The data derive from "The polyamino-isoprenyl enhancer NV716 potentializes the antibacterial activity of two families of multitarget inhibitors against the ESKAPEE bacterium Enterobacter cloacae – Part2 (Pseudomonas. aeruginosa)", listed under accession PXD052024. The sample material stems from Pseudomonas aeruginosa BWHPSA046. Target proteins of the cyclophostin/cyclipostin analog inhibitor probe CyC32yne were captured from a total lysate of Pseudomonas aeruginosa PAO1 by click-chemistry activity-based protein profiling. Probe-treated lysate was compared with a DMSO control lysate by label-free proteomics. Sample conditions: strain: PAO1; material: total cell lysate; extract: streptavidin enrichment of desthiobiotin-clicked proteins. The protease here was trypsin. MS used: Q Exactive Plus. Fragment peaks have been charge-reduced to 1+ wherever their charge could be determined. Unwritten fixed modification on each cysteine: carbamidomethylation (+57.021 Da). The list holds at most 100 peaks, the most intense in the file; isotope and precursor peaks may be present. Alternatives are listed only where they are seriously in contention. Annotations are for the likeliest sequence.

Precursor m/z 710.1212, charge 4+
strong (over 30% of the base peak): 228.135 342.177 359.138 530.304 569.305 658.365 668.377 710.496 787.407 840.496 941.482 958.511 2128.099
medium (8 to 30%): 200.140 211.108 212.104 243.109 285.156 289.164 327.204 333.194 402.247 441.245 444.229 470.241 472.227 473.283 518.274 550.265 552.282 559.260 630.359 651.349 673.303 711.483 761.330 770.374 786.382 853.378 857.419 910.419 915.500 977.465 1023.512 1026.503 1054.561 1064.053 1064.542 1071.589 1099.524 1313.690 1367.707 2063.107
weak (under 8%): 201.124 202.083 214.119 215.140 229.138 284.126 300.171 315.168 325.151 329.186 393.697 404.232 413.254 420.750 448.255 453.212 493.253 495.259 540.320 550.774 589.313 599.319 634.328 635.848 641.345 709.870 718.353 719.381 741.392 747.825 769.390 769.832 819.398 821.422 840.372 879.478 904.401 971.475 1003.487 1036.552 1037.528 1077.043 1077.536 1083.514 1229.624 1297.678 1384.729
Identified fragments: 200.140 = a(2) | 201.124 = IS internal | 202.083 = SN internal | 211.108 = b(2)-NH3 | 212.104 = PGG internal | 214.119 = VN internal | 228.135 = b(2) | 229.138 = b(2) M+1 | 243.109 = NQ internal | 289.164 = y(2) | 315.168 = ISN internal | 327.204 = b(3) | 342.177 = QVN internal | 359.138 = PGGM(+15.99) internal | 402.247 = y(3) | 413.254 = a(4) | 441.245 = b(4) | 472.227 = PGGM(+15.99)I internal | 473.283 = y(4) | 530.304 = y(5) | 552.282 = b(5)-NH3 | 569.305 = b(5) | 641.345 = y(6)-NH3 | 651.349 = b(6)-NH3 | 658.365 = y(6) | 668.377 = b(6) | 769.390 = y(7)-H2O | 770.374 = y(7)-NH3 | 787.407 = y(7) | 879.478 = b(9) | 941.482 = y(8)-NH3 | 958.511 = y(8) | 1026.503 = b(10) | 1054.561 = y(9)-NH3 | 1071.589 = y(9) | 1077.043 = y(20)-NH3^2 | 1077.536 = y(20)-NH3^2 M+1 | 1313.690 = y(11) | 1367.707 = y(12)-NH3 | 1384.729 = y(12)
Candidate sequences:
#1 VQVNQVPGGM(+15.99)ISNLANQLK(+43.01)EQGALNR, 90%
Mods: oxidation on M10 and carbamylation on K19 | Chemical formula: C118H201N39O40S | Calculated mass: 2836.4614 Da | Precursor error: -2.0 ppm | Matched intensity: 60% | Cleavages seen: 17 of 25 | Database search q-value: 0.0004 | Measured neutral mass: 2836.456 Da | Order taken from the database: V1-Q2, P7-G9, I11-L14, N16-Q17, N25-R26